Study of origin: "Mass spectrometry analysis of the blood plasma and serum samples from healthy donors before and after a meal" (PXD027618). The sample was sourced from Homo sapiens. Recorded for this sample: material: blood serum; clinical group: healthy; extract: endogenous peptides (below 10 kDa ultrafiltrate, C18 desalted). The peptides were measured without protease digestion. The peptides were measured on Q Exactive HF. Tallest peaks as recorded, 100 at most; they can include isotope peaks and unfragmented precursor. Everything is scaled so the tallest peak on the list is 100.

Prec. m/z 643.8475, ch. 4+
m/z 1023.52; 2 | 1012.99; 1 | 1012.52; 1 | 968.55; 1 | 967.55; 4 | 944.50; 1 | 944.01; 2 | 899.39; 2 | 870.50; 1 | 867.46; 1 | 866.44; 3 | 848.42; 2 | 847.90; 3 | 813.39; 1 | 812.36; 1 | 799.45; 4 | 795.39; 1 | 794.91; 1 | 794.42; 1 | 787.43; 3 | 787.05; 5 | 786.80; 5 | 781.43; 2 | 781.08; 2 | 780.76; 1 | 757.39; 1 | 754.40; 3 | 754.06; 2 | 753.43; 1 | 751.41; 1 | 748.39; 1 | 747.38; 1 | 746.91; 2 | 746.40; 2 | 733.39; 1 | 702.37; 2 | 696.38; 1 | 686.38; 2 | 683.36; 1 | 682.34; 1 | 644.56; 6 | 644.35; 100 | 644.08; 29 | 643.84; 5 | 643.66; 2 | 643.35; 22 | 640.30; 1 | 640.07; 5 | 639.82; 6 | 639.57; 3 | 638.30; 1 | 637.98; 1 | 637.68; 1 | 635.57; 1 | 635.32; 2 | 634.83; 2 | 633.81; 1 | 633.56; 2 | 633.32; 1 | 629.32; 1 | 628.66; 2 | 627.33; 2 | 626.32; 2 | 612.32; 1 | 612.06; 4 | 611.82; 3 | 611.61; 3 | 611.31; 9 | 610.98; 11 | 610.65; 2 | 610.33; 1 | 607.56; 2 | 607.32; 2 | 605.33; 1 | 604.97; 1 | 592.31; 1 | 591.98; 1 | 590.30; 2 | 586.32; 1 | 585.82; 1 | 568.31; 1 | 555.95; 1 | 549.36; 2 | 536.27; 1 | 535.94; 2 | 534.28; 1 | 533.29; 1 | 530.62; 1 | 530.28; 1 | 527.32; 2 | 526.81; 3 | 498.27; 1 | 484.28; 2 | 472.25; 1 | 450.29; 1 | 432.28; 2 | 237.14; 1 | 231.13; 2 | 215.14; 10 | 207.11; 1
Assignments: 215.14 = y2 +PV; 686.38 = y7; 799.45 = y8 +L; 870.50 = y9 +A; 967.55 = y10 +P; 484.28 = y10^2+; 1012.52 = y19^2+; 754.06 = y21^3+ +HV; 450.29 = b4; 549.36 = b5 +V; 751.41 = b7 +SD; 866.44 = b8 +D; 682.34 = b12^2+; 746.40 = b13^2+ +K; 535.94 = b14^3+ +N; 568.31 = b15^3+ +P; 591.98 = b16^3+ +A; 944.01 = b17^2+ +L; 432.28 = b4-H2O; 733.39 = b7-H2O; 848.42 = b8-H2O; 794.42 = b14-H2O^2+; 794.91 = b14-NH3^2+; 643.84 = prec^4+; 536.27 = b14^3+ iso1; 592.31 = b16^3+ iso1; 754.40 = y21^3+ iso1; 968.55 = y10 iso1
Candidate peptides:
#1 ALKHVSDDMKTHKNPALKAQSGPV (prob. 99%)
PTMs: none | Elemental formula: C111H186N34O34S | Calculated monoisotopic mass: 2571.3591 Da | Precursor mass error: +0.7 ppm | Share of listed intensity explained: 17% | Observed mass: 2571.361 Da